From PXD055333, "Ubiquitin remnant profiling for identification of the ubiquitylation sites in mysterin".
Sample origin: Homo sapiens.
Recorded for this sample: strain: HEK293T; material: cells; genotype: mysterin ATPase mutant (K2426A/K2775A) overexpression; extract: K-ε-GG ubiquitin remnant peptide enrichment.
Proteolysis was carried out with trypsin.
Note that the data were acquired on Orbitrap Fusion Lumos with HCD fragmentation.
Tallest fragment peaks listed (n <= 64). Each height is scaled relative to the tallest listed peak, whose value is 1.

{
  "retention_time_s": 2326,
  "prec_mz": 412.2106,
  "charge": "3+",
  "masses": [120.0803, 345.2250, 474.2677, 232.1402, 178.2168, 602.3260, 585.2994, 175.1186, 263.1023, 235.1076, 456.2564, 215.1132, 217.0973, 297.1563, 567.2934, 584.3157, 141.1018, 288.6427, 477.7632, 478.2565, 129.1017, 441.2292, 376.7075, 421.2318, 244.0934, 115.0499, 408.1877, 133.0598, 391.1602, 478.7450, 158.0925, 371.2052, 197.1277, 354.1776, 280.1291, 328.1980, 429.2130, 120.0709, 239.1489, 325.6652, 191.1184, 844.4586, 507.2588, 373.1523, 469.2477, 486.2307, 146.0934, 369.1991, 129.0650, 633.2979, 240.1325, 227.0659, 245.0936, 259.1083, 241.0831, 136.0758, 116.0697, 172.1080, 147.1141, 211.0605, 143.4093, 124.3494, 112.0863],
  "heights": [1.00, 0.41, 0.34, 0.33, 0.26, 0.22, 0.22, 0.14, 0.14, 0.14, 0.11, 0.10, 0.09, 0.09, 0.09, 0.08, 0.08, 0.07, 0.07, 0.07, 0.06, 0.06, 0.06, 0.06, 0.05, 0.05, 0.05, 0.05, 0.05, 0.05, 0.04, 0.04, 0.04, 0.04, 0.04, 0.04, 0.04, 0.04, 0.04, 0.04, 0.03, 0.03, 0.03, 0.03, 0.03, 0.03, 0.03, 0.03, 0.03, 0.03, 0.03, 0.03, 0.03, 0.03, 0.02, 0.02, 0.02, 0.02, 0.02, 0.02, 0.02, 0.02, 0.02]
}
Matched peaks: 175.12 [y1], 232.14 [y2], 345.23 [y3], 474.27 [y4], 602.33 [y5], 844.46 [y6], 263.10 [b2], 391.16 [b3], 633.30 [b4], 158.09 [y1-NH3], 215.11 [y2-NH3], 328.20 [y3-NH3], 456.26 [y4-H2O], 584.32 [y5-H2O], 585.30 [y5-NH3], 477.76 [y7-H2O^2], 245.09 [b2-H2O], 373.15 [b3-H2O], 235.11 [a2], 244.09 [int(DQ)], 371.21 [int(QK(+114.04))], 486.23 [int(DQK(+114.04))], 112.09 [immonium R-NH3], 120.08 [immonium F]
Peptide: FDQK(+114.04)QELGR
Est. probability: 0.99
Not ruled out: none
Formula: C52H83N17O18; Theoretical neutral mass: 1233.6102 Da; Precursor mass error: -0.2 ppm; Cleavages seen: 7 of 8; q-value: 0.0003; Protein match: Matrin-3 (MATR3, P43243); Measured neutral mass: 1233.610 Da; Residues the ladder does not order: F1-D2